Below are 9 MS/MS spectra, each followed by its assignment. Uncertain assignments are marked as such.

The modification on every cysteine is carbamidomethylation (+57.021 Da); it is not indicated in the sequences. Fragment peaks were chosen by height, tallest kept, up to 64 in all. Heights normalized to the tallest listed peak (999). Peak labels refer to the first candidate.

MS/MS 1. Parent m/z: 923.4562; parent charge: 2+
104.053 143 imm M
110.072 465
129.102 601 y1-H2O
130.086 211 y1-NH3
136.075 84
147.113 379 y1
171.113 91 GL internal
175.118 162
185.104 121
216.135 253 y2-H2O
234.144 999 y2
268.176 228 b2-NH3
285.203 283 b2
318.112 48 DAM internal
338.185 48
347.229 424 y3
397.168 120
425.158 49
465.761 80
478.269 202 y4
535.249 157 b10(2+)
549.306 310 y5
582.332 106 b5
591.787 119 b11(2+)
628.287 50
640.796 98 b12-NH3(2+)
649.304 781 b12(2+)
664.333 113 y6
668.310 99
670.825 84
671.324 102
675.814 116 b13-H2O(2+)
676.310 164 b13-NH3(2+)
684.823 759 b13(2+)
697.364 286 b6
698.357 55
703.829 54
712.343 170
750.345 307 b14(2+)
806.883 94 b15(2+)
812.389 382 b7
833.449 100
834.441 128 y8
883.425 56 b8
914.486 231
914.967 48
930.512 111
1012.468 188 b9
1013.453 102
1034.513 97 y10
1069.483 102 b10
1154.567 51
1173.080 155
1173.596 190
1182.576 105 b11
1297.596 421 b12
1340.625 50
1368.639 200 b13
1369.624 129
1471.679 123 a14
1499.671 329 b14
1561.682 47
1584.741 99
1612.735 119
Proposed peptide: KRPAEDDAEGLDAMISK (confidence 0.99)

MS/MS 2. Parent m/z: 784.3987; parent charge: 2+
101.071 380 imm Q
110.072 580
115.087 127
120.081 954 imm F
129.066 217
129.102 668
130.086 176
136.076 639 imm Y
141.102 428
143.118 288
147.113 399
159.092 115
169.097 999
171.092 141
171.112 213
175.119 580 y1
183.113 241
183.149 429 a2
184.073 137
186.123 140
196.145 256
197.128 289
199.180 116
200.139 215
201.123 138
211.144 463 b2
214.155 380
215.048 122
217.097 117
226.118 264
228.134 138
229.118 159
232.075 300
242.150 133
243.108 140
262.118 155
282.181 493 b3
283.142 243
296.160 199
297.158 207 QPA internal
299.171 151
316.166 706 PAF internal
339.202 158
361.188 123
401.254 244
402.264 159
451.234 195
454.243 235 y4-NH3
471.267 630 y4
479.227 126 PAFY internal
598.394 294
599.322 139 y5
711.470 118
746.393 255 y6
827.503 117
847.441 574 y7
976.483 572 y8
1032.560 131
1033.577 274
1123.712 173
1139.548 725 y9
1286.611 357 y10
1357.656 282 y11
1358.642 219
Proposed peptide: LPAFYETFQPAQR (confidence 0.99)

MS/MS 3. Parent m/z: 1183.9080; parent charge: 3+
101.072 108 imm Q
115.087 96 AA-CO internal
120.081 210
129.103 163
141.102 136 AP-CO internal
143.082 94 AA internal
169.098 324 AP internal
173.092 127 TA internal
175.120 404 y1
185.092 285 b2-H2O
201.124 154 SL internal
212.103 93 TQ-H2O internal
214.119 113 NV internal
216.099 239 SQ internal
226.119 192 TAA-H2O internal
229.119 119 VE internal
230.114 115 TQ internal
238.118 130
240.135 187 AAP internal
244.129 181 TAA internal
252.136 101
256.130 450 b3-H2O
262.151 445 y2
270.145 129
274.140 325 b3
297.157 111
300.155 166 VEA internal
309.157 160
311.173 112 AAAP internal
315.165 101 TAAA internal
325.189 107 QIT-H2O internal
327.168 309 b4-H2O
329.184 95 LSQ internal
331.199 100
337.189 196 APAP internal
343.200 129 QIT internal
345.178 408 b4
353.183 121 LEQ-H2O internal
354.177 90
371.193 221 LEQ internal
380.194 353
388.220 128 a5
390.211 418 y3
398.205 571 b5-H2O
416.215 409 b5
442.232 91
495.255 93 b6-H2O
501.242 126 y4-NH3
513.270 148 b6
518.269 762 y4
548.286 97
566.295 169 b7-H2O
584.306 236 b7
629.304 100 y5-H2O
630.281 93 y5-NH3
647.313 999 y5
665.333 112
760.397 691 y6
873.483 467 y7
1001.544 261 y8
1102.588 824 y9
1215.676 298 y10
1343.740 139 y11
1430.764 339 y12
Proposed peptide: TTAAAPAPASTAS(ph)PSSGNVEASLSQITQLLEQQSR (confidence 0.50); alternatively TTAAAPAPAS(ph)TASPSSGNVEASLSQITQLLEQQSR (confidence 0.15); alternatively TTAAAPAPASTASPSSGNVEAS(ph)LSQITQLLEQQSR (confidence 0.15); alternatively TTAAAPAPAST(ph)ASPSSGNVEASLSQITQLLEQQSR (confidence 0.10)
Same sequence; the site is what is uncertain.

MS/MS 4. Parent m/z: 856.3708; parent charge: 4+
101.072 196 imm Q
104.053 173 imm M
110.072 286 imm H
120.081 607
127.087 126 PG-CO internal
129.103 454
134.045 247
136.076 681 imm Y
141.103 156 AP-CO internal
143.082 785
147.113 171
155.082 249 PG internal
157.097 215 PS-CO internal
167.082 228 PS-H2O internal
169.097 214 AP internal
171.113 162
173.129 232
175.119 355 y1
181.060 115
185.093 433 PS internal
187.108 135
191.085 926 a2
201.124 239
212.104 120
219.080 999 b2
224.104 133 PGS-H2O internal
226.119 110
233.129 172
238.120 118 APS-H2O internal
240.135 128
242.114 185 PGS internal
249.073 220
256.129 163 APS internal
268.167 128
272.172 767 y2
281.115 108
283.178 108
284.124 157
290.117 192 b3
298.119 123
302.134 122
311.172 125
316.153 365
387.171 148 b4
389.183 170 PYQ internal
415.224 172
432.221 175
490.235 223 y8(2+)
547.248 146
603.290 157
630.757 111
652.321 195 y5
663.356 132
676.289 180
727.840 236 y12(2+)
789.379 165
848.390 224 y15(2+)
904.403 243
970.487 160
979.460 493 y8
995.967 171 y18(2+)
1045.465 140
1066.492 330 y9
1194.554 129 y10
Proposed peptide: SMAPSMASASGMRS(ph)PPTPGSPYQSPTEHNEPR (confidence 0.35); alternatively SMAPSMAS(ph)ASGMRSPPTPGSPYQSPTEHNEPR (confidence 0.20); alternatively SMAPSMASAS(ph)GMRSPPTPGSPYQSPTEHNEPR (confidence 0.15); alternatively SMAPS(ph)MASASGMRSPPTPGSPYQSPTEHNEPR (confidence 0.15)
Same sequence; the site is what is uncertain.

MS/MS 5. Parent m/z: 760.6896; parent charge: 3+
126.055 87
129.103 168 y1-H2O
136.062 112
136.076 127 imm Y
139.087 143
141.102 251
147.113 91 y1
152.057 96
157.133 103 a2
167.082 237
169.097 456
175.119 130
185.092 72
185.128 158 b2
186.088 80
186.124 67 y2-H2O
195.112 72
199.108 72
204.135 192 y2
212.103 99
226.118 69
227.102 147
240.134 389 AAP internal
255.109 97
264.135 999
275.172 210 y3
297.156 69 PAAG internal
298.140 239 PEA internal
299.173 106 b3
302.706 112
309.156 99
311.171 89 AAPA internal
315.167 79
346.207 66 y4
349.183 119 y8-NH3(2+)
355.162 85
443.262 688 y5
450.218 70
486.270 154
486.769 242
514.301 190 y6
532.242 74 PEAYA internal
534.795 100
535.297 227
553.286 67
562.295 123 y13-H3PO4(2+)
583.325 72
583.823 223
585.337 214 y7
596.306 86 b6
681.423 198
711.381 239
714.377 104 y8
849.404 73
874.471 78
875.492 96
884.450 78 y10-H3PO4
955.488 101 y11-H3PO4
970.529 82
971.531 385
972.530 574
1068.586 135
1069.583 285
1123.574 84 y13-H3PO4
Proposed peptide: IANPEAYASAAPAAS(ph)TEAAPAAGK (confidence 0.80); alternatively IANPEAYASAAPAAST(ph)EAAPAAGK (confidence 0.20)
Same sequence; the site is what is uncertain.

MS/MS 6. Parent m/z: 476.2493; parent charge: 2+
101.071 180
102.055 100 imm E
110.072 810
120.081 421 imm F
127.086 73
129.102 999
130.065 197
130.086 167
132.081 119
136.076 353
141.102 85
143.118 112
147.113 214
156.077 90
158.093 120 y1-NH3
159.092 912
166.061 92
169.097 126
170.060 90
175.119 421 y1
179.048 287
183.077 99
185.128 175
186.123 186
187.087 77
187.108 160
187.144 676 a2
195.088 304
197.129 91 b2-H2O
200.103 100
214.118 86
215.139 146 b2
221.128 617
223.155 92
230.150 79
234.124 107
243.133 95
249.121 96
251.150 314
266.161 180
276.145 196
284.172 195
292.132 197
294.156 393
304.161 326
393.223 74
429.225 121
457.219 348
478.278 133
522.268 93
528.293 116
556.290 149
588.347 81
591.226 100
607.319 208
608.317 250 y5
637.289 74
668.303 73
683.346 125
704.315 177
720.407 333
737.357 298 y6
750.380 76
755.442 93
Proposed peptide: TLENFTAR (confidence 0.90)

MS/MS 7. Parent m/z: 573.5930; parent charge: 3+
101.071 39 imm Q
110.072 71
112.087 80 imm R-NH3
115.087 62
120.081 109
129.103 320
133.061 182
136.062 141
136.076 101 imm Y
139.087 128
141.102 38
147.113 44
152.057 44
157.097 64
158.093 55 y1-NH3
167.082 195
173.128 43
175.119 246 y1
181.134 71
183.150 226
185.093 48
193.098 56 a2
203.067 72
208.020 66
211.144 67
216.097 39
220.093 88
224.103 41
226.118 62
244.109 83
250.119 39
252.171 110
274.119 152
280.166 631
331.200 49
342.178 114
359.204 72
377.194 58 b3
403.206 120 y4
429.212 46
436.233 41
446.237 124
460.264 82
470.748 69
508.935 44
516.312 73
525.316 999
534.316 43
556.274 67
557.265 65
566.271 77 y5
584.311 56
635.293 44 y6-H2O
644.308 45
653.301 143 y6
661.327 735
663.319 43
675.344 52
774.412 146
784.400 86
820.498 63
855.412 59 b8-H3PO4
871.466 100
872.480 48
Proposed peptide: GYRPPSS(ph)QISYGGNR (confidence 0.50); alternatively GYRPPS(ph)SQISYGGNR (confidence 0.40)
Same sequence; the site is what is uncertain.

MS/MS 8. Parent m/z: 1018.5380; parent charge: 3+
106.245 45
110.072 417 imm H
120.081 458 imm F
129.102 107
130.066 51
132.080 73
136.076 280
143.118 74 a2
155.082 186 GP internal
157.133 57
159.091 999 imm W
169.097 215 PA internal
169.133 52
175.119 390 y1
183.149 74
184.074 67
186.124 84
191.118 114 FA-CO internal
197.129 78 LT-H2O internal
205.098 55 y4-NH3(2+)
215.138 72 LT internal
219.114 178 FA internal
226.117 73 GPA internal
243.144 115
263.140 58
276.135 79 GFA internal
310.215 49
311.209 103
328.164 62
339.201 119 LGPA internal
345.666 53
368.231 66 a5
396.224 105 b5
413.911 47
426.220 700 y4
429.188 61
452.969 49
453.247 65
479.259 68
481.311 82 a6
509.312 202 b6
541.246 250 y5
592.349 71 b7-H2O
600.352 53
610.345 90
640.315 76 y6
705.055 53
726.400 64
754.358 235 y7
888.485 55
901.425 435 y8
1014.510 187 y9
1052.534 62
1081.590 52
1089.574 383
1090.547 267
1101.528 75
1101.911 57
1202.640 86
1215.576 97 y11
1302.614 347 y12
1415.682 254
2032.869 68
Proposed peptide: GLGPALTGFALLGGGAWVLSNSLFNVDGGHR (confidence 0.90)

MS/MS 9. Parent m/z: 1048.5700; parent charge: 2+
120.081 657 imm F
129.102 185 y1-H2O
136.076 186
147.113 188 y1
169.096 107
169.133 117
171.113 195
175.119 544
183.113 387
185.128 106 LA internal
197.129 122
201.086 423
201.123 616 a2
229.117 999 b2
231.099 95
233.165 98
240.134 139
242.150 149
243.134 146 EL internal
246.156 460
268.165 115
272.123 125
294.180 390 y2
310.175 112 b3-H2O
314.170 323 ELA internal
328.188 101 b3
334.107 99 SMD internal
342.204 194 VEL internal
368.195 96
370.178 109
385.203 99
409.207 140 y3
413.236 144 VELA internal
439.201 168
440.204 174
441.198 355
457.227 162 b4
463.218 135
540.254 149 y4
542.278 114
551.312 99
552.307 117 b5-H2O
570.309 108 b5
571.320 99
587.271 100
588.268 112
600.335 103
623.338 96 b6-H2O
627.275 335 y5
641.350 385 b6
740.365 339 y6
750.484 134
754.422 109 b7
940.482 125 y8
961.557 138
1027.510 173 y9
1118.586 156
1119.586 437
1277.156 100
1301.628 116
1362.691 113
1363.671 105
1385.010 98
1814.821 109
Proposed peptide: EVVELAITTLSTVLSMDFK (confidence 0.90)

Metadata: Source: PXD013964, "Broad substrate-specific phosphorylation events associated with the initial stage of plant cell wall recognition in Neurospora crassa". The sample is from Neurospora crassa. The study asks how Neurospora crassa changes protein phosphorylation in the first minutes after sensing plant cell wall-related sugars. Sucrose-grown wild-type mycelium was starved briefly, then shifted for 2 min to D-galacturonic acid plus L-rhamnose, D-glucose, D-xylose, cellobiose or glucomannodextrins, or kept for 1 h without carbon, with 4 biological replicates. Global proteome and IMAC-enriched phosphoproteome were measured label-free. Cleavage enzyme: trypsin. What were the spectra measured on? Q Exactive.